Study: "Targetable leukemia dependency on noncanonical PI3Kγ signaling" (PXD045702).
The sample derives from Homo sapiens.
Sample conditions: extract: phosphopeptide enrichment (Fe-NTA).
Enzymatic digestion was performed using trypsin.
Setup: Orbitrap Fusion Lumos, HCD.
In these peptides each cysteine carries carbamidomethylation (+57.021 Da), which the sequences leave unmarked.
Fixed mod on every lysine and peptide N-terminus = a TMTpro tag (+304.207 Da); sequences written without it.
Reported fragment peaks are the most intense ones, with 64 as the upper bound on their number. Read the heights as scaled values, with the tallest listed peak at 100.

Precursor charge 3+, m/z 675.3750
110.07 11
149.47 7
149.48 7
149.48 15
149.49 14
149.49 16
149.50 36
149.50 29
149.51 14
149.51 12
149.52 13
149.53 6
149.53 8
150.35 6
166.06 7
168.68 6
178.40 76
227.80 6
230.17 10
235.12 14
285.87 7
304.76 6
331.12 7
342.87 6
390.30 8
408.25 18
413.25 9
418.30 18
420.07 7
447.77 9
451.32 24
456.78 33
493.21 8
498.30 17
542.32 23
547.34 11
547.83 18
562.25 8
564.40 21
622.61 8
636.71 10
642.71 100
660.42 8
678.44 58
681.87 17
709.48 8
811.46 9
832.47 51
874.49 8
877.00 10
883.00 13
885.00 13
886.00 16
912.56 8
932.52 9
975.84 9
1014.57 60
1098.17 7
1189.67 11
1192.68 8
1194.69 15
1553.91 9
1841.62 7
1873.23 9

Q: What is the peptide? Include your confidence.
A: IELGDVT[Phospho]PHNIK - very high, 99%

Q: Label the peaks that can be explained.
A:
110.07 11 imm(H)
149.47 7 ?
149.48 7 ?
149.48 15 ?
149.49 14 ?
149.49 16 ?
149.50 36 ?
149.50 29 ?
149.51 14 ?
149.51 12 ?
149.52 13 ?
149.53 6 ?
149.53 8 ?
150.35 6 ?
166.06 7 ?
168.68 6 ?
178.40 76 ?
227.80 6 ?
230.17 10 ?
235.12 14 int(PH)
285.87 7 ?
304.76 6 ?
331.12 7 ?
342.87 6 ?
390.30 8 a1
408.25 18 y4 2+
413.25 9 ?
418.30 18 b1
420.07 7 ?
447.77 9 ?
451.32 24 y1
456.78 33 y5 2+
493.21 8 ?
498.30 17 y6-H3PO4 2+
542.32 23 ?
547.34 11 b2
547.83 18 y7-H3PO4 2+
562.25 8 ?
564.40 21 y2
622.61 8 ?
636.71 10 ?
642.71 100 precursor-H3PO4 3+
660.42 8 b3
678.44 58 y3
681.87 17 b10-H3PO4 2+
709.48 8 ?
811.46 9 ?
832.47 51 b5
874.49 8 ?
877.00 10 ?
883.00 13 ?
885.00 13 ?
886.00 16 ?
912.56 8 y5
932.52 9 ?
975.84 9 ?
1014.57 60 b7-H3PO4
1098.17 7 ?
1189.67 11 ?
1192.68 8 ?
1194.69 15 ?
1553.91 9 ?
1841.62 7 ?
1873.23 9 ?

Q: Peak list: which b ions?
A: b1, b2, b3 and b5.

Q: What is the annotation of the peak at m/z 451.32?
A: The ion at m/z 451.32 is y1, corresponding to the last residue (K), charge 1+.

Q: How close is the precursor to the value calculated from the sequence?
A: The calculated value is m/z 675.3740, and the resulting error is +1.5 ppm.